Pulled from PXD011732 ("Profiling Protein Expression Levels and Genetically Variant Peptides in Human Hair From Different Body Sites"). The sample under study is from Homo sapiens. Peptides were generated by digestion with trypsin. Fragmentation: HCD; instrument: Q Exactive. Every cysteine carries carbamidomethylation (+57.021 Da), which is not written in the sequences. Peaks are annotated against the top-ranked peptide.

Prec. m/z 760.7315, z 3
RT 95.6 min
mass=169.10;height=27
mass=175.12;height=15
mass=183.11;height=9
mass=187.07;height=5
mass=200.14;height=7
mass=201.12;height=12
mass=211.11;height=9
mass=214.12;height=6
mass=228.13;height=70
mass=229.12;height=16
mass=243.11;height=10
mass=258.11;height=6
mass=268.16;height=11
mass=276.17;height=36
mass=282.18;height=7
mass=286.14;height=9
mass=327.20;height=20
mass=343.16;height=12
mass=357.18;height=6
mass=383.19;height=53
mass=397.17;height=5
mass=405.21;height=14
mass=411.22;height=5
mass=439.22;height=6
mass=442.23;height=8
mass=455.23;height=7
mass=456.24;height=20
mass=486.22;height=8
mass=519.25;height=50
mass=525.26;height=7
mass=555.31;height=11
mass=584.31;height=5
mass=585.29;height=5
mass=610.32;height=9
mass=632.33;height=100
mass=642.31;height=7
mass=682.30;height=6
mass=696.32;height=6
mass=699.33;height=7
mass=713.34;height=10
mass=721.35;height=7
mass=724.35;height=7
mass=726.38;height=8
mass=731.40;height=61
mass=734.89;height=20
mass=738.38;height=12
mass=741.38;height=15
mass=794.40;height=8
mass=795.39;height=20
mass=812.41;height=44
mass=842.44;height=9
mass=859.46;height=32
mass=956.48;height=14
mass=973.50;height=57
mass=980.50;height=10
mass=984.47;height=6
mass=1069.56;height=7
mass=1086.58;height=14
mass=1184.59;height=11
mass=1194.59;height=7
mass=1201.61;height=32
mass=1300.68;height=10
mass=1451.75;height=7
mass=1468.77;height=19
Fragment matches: 632.33 -> y5; 228.13 -> b2; 731.40 -> y6; 973.50 -> y8; 383.19 -> int. PAVD; 519.25 -> y4; 812.41 -> b8; 276.17 -> y2; 1201.61 -> y10; 859.46 -> y7; 169.10 -> int. AP; 734.89 -> y13^2; 456.24 -> b4; 795.39 -> b8-NH3; 327.20 -> b3; 1468.77 -> y13; 229.12 -> int. VE; 175.12 -> y1; 741.38 -> b7; 1086.58 -> y9; 405.21 -> y3; 956.48 -> y8-NH3; 343.16 -> int. NVE; 201.12 -> int. VE-CO; 555.31 -> b5; 1184.59 -> y10-NH3; 268.16 -> int. PAV; 1300.68 -> y11; 243.11 -> int. NQ; 980.50 -> b10; 610.32 -> int. PAVDLN; 286.14 -> int. VDA; 211.11 -> b2-NH3; 842.44 -> y7-NH3; 726.38 -> y13-NH3^2; 794.40 -> b8-H2O; 442.23 -> int. NVEV; 1451.75 -> y13-NH3; 1194.59 -> b12; 200.14 -> a2; 724.35 -> b7-NH3; 1069.56 -> y9-NH3; 258.11 -> int. DAA; 214.12 -> int. NV; 439.22 -> b4-NH3; 357.18 -> int. LNE; 187.07 -> int. DA
Best candidate: LNVEVDAAPAVDLNQVLNETR (prob. 99%)
Chemical formula: C97H162N28O35
Precursor mass error: -1.3 ppm
Share of listed intensity explained: 89%
Protein's organism: Homo sapiens
Order not shown by the fragments: L1-N2, D6-A7, P9-A10